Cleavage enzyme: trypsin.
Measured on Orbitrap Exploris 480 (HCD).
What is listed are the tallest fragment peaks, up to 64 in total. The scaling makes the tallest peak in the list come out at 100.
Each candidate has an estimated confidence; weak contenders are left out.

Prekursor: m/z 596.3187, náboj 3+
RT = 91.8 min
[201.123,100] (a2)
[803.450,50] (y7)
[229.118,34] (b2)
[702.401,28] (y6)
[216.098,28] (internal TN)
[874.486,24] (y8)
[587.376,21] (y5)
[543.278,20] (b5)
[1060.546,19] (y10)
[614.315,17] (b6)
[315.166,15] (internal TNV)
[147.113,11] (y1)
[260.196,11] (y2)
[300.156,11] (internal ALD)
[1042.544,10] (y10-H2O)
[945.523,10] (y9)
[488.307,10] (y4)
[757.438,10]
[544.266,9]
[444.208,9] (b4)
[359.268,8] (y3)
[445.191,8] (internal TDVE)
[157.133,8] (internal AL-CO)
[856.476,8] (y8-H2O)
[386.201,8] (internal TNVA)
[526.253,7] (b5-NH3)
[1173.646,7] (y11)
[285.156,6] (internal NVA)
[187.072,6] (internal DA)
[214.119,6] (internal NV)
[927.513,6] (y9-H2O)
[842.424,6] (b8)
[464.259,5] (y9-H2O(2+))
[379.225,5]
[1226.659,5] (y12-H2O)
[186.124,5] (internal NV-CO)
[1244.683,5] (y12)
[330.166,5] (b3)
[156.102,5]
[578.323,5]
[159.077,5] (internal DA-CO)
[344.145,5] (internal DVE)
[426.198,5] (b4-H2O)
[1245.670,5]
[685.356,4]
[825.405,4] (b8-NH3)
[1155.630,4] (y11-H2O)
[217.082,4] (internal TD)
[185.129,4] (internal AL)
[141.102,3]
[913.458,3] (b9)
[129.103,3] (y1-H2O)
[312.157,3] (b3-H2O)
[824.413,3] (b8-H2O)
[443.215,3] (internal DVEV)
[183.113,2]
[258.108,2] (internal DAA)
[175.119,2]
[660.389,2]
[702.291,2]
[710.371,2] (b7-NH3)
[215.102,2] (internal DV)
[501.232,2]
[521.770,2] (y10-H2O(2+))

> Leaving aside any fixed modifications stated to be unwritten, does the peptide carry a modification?
Modifications to report: none.

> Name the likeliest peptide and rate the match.
1) DITNVALDAATDVEVLK (near certain, 99%)

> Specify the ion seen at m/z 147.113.
Ion y1 is the peak at m/z 147.113: the last residue (K), charge 1+.

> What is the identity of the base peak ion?
The peak at m/z 201.123 belongs to a2, i.e. the first 2 residues (DI), charge 1+, minus CO.

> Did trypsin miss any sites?
None present.

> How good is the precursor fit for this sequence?
theoretical_mz=596.3193; error=-1.0 ppm.